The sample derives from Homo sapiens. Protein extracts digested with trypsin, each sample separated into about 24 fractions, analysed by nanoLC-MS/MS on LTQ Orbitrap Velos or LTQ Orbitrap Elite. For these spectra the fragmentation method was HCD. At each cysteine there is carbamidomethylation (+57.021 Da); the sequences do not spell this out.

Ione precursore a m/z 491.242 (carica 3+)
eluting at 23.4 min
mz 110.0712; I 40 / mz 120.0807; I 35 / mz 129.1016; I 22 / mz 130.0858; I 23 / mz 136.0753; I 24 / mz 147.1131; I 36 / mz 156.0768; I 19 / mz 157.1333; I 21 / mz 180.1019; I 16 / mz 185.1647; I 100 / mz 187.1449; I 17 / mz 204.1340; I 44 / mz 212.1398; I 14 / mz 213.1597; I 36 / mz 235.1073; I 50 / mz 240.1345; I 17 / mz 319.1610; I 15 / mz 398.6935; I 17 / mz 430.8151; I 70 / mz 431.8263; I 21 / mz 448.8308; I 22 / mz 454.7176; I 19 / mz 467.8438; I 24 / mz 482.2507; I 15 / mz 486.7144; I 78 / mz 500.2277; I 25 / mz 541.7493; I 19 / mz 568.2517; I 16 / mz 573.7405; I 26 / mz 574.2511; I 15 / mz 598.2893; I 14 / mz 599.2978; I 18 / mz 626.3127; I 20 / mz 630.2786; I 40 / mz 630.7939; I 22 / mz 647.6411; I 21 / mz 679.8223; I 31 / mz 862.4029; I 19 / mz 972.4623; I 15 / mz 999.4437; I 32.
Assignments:
imm. H	110.0712
y1-18	129.1016
y1-17	130.0858
y1	147.1131
a2	185.1647
y2	204.1340
b2	213.1597
y3	319.1610
y9^2+	500.2277
y10^2+	573.7405
y11^2+	630.2786
y12^2+	679.8223
y9	999.4437
Putative peptide: LVIM(+15.99)HEEGEVDGK
Probability: 0.99
Other contenders: none close
PTMs: oxidation on M4
Elemental formula: C62H102N16O23S
Monoisotopic mass: 1470.7024 Da
Species: Homo sapiens
Neutral mass: 1470.704 Da